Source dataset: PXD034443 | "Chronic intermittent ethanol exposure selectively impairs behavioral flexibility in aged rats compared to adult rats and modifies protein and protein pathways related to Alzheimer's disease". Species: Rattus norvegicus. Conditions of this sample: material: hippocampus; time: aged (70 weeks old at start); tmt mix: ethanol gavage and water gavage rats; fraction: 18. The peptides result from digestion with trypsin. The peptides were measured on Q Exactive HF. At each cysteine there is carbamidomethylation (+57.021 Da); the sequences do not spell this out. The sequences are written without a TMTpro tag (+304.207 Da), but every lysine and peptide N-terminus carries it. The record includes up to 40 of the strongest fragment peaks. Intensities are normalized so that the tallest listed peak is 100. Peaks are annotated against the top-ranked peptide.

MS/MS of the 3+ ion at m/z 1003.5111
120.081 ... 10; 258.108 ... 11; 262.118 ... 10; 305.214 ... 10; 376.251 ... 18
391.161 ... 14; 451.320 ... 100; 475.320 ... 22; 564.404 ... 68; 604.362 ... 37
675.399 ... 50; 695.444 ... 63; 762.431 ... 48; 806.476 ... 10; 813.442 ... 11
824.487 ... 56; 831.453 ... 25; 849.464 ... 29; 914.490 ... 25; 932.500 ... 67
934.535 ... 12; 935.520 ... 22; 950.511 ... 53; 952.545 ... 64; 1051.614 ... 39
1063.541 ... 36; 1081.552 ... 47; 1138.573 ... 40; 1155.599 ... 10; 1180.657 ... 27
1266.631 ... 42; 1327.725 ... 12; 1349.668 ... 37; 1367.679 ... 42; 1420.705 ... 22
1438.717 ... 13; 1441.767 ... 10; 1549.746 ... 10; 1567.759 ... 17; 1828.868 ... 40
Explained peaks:
451.320	y1
564.404	y2
932.500	b7-H2O
952.545	y5
695.444	y3
824.487	y4
950.511	b7
675.399	b4
762.431	b5
1081.552	b8
1266.631	b10
1367.679	b11
1828.868	b15
1138.573	b9
1051.614	y6
1349.668	b11-H2O
604.362	b3
1063.541	b8-H2O
849.464	b6
1180.657	y7
831.453	b6-H2O
935.520	y5-NH3
1420.705	b12-H2O
475.320	b2
376.251	b1
1567.759	b13
391.161	internal ENF
1438.717	b12
934.535	y5-H2O
1327.725	y8
258.108	internal QE
262.118	internal NF
305.214	intact tag
120.081	F immonium
1441.767	y9
806.476	y4-H2O
1549.746	b13-H2O
Candidates:
1) AVEASSTMGQTAENFEVQEMLK	99%
Mods: only the fixed ones
Molecular formula: C116[13C]14H212N28[15N]4O44S2
Calculated mass: 3007.5128 Da
Cleavages seen: 21 of 21
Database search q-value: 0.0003
From protein: Sperm antigen with calponin homology and coiled-coil domains 1 (Specc1, A0A0G2K5D7)
Location: 564-585
Observed mass: 3007.511 Da